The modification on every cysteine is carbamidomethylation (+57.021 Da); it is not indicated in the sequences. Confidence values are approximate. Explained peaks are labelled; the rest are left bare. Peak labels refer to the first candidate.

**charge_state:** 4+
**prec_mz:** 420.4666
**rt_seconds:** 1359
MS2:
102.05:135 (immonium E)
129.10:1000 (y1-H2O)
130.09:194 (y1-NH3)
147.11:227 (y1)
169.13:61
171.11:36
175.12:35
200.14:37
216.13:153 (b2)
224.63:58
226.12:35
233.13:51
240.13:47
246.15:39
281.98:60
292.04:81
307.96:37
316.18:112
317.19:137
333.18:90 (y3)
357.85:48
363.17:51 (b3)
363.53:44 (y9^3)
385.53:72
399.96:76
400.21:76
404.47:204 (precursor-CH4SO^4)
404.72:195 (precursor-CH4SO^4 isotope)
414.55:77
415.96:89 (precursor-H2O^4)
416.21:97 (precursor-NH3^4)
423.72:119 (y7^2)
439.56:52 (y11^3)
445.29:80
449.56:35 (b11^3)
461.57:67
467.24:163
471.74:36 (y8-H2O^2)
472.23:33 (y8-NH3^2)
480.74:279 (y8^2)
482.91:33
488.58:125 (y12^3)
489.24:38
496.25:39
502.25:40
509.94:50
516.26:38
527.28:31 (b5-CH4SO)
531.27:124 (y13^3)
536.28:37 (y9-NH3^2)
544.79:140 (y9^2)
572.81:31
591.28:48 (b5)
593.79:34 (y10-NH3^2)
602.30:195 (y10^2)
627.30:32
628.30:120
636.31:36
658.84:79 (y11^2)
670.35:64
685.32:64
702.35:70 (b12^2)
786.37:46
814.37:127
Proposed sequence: SKM(ox)IDKNLREDGEK, high, 99%
Formula: C68H119N21O26S
Backbone bonds with an ion: 10 of 13
Organism: Homo sapiens

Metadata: Sampled organism(s): Homo sapiens. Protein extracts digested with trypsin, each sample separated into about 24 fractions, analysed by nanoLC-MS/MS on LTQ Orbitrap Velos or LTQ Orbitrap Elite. Protease used: trypsin. Fragmented by HCD.